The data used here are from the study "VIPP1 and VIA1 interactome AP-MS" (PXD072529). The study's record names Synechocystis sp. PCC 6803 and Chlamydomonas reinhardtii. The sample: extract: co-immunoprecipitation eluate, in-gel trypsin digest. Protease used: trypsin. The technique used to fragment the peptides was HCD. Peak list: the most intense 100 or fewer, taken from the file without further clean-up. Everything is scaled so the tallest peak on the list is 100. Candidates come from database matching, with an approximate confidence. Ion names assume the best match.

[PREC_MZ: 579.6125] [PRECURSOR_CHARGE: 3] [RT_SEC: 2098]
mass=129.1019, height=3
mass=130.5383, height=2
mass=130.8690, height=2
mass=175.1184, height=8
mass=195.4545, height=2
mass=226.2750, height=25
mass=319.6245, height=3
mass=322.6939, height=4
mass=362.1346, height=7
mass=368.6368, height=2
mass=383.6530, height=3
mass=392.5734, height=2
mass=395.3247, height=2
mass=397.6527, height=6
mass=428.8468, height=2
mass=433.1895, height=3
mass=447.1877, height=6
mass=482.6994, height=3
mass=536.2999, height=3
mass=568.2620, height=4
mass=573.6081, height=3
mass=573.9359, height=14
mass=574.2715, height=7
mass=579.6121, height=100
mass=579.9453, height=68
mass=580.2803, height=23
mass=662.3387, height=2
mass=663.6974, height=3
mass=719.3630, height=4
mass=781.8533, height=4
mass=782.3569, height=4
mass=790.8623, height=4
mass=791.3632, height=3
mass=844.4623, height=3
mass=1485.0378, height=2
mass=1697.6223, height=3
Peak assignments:
175.1184 y1
322.6939 y5^2
844.4623 y7
536.2999 y10^2
719.3630 y13^2
362.1346 b6^2
397.6527 b7^2
447.1877 b8^2
781.8533 b14^2
573.6081 precursor-H2O^3
573.9359 precursor-NH3^3
579.6121 precursor^3
574.2715 precursor-NH3^3 isotope
579.9453 precursor^3 isotope
580.2803 precursor^3 2nd isotope
782.3569 b14^2 isotope
Candidates, best first: {"C[Pyro-carbamidomethyl]RDNHGAVAEEALRR": "leaning"}
Observed mass: 1735.816 Da